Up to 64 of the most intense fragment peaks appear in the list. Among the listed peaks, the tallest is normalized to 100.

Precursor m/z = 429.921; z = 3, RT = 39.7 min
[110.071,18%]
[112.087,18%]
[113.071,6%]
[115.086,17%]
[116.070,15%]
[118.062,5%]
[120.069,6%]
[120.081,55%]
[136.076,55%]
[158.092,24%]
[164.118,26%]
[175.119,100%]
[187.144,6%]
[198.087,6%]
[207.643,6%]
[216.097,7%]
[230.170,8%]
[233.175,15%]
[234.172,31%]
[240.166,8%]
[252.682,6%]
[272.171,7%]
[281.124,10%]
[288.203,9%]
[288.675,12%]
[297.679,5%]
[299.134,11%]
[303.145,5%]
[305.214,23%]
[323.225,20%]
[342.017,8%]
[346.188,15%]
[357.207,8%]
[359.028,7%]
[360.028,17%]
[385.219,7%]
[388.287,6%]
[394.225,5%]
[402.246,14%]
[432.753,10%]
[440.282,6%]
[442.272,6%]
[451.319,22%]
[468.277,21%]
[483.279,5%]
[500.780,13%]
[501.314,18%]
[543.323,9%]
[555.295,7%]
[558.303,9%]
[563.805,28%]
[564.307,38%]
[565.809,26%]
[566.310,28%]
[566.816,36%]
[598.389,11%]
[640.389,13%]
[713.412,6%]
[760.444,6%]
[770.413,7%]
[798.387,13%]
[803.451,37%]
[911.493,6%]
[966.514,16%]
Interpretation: [TMTpro]-YYRVNLR [0.98]
Share of listed intensity explained: 36%
Bonds covered: 5 of 6
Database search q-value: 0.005
Protein's organism: Homo sapiens
Precursor neutral mass: 1286.741 Da
Order taken from the database: Y2-R3
Fragment annotation: 112.087 (immonium R-NH3); 136.076 (immonium Y); 158.092 (y1-NH3); 175.119 (y1); 288.203 (y2); 305.214 (tag ion); 385.219 (y3-NH3); 394.225 (b3²⁺); 402.246 (y3); 440.282 (a1); 468.277 (b1); 500.780 (b5²⁺); 501.314 (y4); 640.389 (y5-NH3); 770.413 (b3-NH3); 803.451 (y6-NH3)

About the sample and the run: Organism: Homo sapiens. Proteins were proteolysed with trypsin. Fragment spectra were generated by HCD and measured on Orbitrap Exploris 480.